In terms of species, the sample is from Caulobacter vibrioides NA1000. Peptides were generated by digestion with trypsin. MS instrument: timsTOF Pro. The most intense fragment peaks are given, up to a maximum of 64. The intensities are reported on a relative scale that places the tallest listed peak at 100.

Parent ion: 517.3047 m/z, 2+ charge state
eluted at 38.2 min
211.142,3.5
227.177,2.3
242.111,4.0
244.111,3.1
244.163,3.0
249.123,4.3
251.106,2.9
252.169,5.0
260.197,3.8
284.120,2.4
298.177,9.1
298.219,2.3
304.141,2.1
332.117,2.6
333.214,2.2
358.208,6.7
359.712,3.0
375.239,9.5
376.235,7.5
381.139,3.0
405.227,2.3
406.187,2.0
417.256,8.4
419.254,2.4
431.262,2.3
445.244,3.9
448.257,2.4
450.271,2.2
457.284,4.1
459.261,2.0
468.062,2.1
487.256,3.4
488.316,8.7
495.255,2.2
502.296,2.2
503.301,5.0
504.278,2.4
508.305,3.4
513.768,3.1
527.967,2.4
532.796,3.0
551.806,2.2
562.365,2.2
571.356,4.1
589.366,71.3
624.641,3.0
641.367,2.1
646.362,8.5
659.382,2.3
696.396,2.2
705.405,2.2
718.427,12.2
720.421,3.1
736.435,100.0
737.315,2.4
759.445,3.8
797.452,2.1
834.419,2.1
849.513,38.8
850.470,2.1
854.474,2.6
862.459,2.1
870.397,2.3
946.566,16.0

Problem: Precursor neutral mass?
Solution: It is 1032.595 Da, since (m/z − 1.00728) × 2 gives that value.

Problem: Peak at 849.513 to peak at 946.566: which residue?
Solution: Observed 97.053, residue mass 97.053, matched to proline (P).

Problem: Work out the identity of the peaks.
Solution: 375.239: y3 +VTR, 488.316: y4 +I, 589.366: y5 +T, 736.435: y6 +F, 849.513: y7 +L, 946.566: y8 +P, 298.177: b3 +SPL, 445.244: b4 +F, 659.382: b6 +TI, 358.208: y3-NH3, 571.356: y5-H2O, 718.427: y6-H2O, 359.712: y6-H2O 2+, 641.367: b6-H2O, 508.305: parent-H2O 2+, 211.142: internal PL, 249.123: internal FT, 459.261: internal PLFT

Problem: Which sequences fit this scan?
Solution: SPLFTIVTR - near certain, 99%

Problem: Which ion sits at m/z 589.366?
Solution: m/z: 589.366 | Ion: y5 | Description: the last 5 residues (TIVTR), charge 1+

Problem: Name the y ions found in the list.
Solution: y3, y4, y5, y6, y7 and y8.

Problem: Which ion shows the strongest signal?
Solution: The m/z 736.435 peak is y6, meaning the last 6 residues (FTIVTR), charge 1+.

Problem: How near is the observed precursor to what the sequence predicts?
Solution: The deviation from the calculated m/z of 517.3057 is -1.9 ppm.